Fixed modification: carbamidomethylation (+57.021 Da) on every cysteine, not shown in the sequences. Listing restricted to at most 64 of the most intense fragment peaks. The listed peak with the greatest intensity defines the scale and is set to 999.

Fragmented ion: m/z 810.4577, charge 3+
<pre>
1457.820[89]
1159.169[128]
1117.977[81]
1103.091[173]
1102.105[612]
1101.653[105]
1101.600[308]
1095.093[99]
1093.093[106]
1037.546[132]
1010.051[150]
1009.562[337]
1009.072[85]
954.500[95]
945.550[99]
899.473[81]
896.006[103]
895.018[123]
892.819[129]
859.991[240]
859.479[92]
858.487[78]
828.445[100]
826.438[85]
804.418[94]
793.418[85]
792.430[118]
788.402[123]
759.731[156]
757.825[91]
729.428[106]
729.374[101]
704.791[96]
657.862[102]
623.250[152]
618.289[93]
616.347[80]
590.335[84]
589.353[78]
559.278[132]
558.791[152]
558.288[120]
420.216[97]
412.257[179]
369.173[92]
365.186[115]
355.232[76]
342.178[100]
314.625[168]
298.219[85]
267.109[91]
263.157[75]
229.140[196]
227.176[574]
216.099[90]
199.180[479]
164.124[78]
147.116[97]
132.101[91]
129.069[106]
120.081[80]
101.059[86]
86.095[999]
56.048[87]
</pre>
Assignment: ILGQEVAFININ(+0.98)KELLQQVMK (0.10) or ILGQEVAFININKELLQ(+0.98)QVMK (0.10) or ILGQEVAFININKELLQQ(+0.98)VMK (0.10)
These differ only in where the modification sits.
Marked peaks, assuming the first: 86.095 = imm. L/I | 1102.105 = y19 2+ | 227.176 = b2 | 199.180 = a2 | 1009.562 = y17 2+ | 859.991 = y14 2+ | 412.257 = b4 | 1093.093 = y19-H2O 2+ | 147.116 = y1 | 616.347 = y10 2+ | 120.081 = imm. F | 858.487 = b8

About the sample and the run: Peptides were produced with trypsin as the protease. Fragmentation technique: CID.